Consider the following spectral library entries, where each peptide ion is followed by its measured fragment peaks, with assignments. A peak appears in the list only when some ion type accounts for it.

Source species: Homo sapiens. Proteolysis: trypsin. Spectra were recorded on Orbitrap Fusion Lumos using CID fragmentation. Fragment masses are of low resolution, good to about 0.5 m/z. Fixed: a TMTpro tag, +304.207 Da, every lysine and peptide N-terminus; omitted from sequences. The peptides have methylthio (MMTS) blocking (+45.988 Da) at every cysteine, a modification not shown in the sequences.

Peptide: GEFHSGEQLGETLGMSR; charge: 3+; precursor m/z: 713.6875
388.2 17 b(4)++
431.8 29 b(5)++
450.2 20 y(4)
460.3 14 b(6)++
491.3 40 b(2)
525.0 60 b(7)++
563.2 12 y(5)
589.0 100 b(8)++
638.4 29 b(3)
645.5 100 b(9)++
664.4 29 y(6)
665.3 11 y(6) iso1
674.1 21 b(10)++ or y(13)-H2O++
708.0 81 precursor-H2O+++
738.6 27 b(11)++
775.4 33 b(4)
780.1 13 b(12)-H2O++
789.1 13 b(12)++
793.3 11 y(7)
825.0 38 y(15)++
845.8 12 b(13)++
850.4 83 y(8)
851.4 46 y(8) iso1
874.2 13 b(14)++
939.4 12 b(15)++
963.5 33 y(9)
964.4 14 y(9) iso1
1091.5 17 y(10)
1092.4 13 y(10) iso1
1277.5 13 y(12)
1278.7 12 y(12) iso1
1364.6 9 y(13)
Est. probability: 99%